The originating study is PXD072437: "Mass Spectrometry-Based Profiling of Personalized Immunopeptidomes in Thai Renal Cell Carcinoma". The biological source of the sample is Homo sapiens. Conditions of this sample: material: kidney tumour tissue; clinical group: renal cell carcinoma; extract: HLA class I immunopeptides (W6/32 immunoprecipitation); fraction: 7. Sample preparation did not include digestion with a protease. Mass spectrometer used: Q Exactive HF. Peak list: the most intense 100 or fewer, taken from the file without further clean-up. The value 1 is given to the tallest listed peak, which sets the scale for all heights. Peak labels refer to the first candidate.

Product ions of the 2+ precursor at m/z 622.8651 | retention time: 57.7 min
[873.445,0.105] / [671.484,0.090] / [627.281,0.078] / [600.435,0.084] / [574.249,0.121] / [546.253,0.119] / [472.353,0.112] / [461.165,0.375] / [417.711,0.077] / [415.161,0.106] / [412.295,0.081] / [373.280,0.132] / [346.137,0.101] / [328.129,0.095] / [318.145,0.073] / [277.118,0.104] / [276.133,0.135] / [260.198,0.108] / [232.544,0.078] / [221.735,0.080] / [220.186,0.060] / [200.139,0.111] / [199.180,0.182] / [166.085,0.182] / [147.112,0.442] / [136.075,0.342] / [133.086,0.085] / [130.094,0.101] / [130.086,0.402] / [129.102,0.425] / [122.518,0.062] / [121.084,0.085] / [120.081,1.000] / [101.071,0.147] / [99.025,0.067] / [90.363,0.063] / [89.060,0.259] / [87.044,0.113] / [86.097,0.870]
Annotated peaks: 147.11 = y1+ +K, 260.20 = y2+ +L, 373.28 = y3+ +L, 472.35 = y4+ +V, 600.44 = y5+ +K, 671.48 = y6+ +A, 346.14 = b3+ +[-17.0265]-QSF, 461.17 = b4+ +D, 574.25 = b5+ +L, 129.10 = y1-H2O+, 130.09 = y1-NH3+, 328.13 = b3-H2O+, 627.28 = b6-H2O+, 318.15 = a3+, 546.25 = a5+, 200.14 = int(AK), 412.30 = int(LAKV), 86.10 = L/I immonium, 101.07 = Q immonium, 120.08 = F immonium, 121.08 = F immonium iso1
Match: [-17.0265]-QSFDLAKVLLK (confidence 99%)
Mods: cyclisation to pyroglutamate on the N-terminus
Molecular formula: C59H97N13O16
Calculated monoisotopic mass: 1243.7176 Da
Error: -1.6 ppm
Backbone bonds with an ion: 8 of 10
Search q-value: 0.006
Protein: Sister chromatid cohesion protein PDS5 homolog A (PDS5A, Q29RF7)
Taxon: Homo sapiens
Order taken from the database: Q1-F3